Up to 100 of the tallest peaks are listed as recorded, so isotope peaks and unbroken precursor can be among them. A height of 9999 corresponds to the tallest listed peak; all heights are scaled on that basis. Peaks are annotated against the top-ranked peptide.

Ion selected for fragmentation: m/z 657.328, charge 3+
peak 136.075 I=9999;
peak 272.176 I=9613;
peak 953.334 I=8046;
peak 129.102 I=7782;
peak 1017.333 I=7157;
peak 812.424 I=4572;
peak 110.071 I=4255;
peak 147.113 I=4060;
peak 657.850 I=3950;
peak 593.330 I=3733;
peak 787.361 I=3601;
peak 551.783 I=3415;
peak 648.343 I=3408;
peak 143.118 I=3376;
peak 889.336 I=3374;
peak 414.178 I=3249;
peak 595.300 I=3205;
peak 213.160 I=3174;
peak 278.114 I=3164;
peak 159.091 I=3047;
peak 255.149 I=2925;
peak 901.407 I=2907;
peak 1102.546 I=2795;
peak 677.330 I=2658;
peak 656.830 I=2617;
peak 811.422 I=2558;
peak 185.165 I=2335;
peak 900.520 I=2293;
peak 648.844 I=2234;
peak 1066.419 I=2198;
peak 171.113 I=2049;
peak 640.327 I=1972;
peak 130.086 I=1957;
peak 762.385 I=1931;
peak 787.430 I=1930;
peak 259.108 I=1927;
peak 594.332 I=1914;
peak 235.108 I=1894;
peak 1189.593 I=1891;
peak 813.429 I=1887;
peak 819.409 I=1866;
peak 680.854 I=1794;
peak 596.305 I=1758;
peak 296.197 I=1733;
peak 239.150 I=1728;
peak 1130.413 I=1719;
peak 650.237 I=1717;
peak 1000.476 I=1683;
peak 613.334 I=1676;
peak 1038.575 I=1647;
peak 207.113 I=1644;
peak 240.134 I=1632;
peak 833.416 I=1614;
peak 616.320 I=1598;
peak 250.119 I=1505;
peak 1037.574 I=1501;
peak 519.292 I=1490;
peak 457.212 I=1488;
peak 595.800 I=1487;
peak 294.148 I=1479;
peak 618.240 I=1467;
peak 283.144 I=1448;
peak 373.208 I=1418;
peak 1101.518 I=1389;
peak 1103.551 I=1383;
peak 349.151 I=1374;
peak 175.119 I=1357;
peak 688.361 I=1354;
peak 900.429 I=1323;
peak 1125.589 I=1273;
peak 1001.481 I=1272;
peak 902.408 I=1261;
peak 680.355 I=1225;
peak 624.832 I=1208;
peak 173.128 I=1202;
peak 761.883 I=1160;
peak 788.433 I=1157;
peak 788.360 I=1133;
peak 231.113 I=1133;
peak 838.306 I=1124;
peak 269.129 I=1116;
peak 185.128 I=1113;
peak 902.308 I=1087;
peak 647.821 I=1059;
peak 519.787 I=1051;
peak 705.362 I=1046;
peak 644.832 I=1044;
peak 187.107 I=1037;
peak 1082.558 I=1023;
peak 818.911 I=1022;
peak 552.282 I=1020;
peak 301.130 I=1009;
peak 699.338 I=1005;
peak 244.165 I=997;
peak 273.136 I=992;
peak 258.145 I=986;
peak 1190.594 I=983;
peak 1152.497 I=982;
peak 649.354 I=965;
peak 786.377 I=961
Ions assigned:
y(1)+ +K: 147.11
y(3)+ +PE: 373.21
y(3)++: 187.11
y(5)+ +M(ox)K: 648.34
y(6)+ +G: 705.36
y(10)+: 1102.55
y(10)++: 551.78
y(11)+ +S: 1189.59
y(11)++: 595.30
y(12)++ +V: 644.83
y(13)++ +A: 680.36
y(14)++ +Y: 761.88
y(15)++ +N: 818.91
y(16)++ +Y: 900.43
b(2)+ +GL: 171.11
y(1)-H2O+: 129.10
y(1)-NH3+: 130.09
y(2)-H2O+: 258.15
y(10)-CH4SO++: 519.79
y(11)-CH4SO+: 1125.59
a(2)+: 143.12
NYA internal: 349.15
Imm-Y: 136.08
y(10)++ 13C: 552.28
y(11)++ 13C: 595.80
y(11)++ 13C2: 596.31
y(13)++ 13C: 680.85
y(14)++ 13C: 762.39
y(15)++ 13C: 819.41
y(10)+ 13C: 1103.55
y(11)+ 13C: 1190.59
First choice: GLYNYAVSPDGKGM(ox)KPEK (confident)
Mods: oxidation on M14
Formula: C87H136N22O28S
Theoretical neutral mass: 1968.9615 Da
Explained intensity: 32%
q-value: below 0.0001
Order taken from the database: G1-L2, P9-K12, M14-K15, P16-E17

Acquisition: Source species: Prevotella intermedia ATCC 25611 = DSM 20706. Digestion of the proteins employed trypsin. Data acquired on Orbitrap Fusion Lumos.